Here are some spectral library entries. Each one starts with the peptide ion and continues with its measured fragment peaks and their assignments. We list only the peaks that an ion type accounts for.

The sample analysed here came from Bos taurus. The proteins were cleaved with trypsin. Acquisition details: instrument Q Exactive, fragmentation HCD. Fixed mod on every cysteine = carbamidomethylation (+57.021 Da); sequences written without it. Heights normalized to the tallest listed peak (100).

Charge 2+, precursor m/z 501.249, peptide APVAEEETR
m/z = 141.102 relInt = 26 id = a2;
m/z = 143.118 relInt = 3 id = int. VA-CO;
m/z = 169.097 relInt = 34 id = b2;
m/z = 169.133 relInt = 24 id = int. PV-CO;
m/z = 171.113 relInt = 3 id = int. VA;
m/z = 175.119 relInt = 11 id = y1;
m/z = 197.128 relInt = 15 id = int. PV;
m/z = 268.166 relInt = 17 id = b3;
m/z = 276.166 relInt = 15 id = y2;
m/z = 311.209 relInt = 3 id = a4;
m/z = 339.204 relInt = 6 id = b4;
m/z = 397.208 relInt = 3 id = int. PVAE;
m/z = 405.210 relInt = 6 id = y3;
m/z = 465.730 relInt = 53 id = y8^2;
m/z = 534.251 relInt = 15 id = y4;
m/z = 645.287 relInt = 3 id = y5-H2O;
m/z = 663.294 relInt = 28 id = y5;
m/z = 734.332 relInt = 100 id = y6;
m/z = 833.400 relInt = 59 id = y7;
m/z = 930.458 relInt = 7 id = y8
Match confidence: firm, 99%

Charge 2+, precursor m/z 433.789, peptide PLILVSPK
m/z = 147.112 relInt = 88 id = y1;
m/z = 183.149 relInt = 100 id = a2;
m/z = 211.144 relInt = 52 id = b2;
m/z = 331.197 relInt = 30 id = y3;
m/z = 543.347 relInt = 32 id = y5;
m/z = 656.436 relInt = 94 id = y6;
m/z = 769.522 relInt = 43 id = y7
Match confidence: good, 95%

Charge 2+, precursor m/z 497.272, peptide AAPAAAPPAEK
m/z = 143.081 relInt = 9 id = b2;
m/z = 147.113 relInt = 22 id = y1;
m/z = 240.134 relInt = 70 id = b3;
m/z = 258.145 relInt = 12 id = y2-H2O;
m/z = 311.172 relInt = 10 id = b4;
m/z = 426.235 relInt = 100 id = y9^2;
m/z = 444.247 relInt = 40 id = y4;
m/z = 612.335 relInt = 90 id = y6;
m/z = 683.373 relInt = 63 id = y7;
m/z = 754.413 relInt = 33 id = y8;
m/z = 851.463 relInt = 16 id = y9
Match confidence: firm, 99%

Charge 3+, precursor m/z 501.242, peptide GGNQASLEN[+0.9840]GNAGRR
m/z = 175.120 relInt = 14 id = y1;
m/z = 229.094 relInt = 16 id = b3;
m/z = 243.110 relInt = 8 id = int. NQ;
m/z = 315.675 relInt = 43 id = y6^2;
m/z = 373.189 relInt = 16 id = y7^2;
m/z = 428.705 relInt = 10 id = y8-H2O^2;
m/z = 437.711 relInt = 27 id = y8^2;
m/z = 494.253 relInt = 35 id = y9^2;
m/z = 495.244 relInt = 19 id = precursor-H2O^3;
m/z = 495.570 relInt = 10 id = precursor-NH3^3;
m/z = 537.769 relInt = 100 id = y10^2;
m/z = 573.288 relInt = 90 id = y11^2;
m/z = 628.307 relInt = 7 id = b7;
m/z = 628.806 relInt = 27 id = y12-NH3^2;
m/z = 630.344 relInt = 9 id = y6;
m/z = 637.313 relInt = 22 id = y12^2;
m/z = 857.385 relInt = 8 id = y8-NH3
Match confidence: firm, 99%

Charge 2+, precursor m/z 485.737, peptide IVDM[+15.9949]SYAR
m/z = 175.119 relInt = 33 id = y1;
m/z = 185.165 relInt = 99 id = a2;
m/z = 213.160 relInt = 21 id = b2;
m/z = 246.156 relInt = 12 id = y2;
m/z = 310.177 relInt = 16 id = b3-H2O;
m/z = 496.249 relInt = 11 id = y4;
m/z = 579.287 relInt = 13 id = y5-CH4SO;
m/z = 643.293 relInt = 25 id = y5;
m/z = 694.315 relInt = 90 id = y6-CH4SO;
m/z = 758.312 relInt = 100 id = y6;
m/z = 793.385 relInt = 21 id = y7-CH4SO;
m/z = 857.381 relInt = 34 id = y7
Match confidence: firm, 99%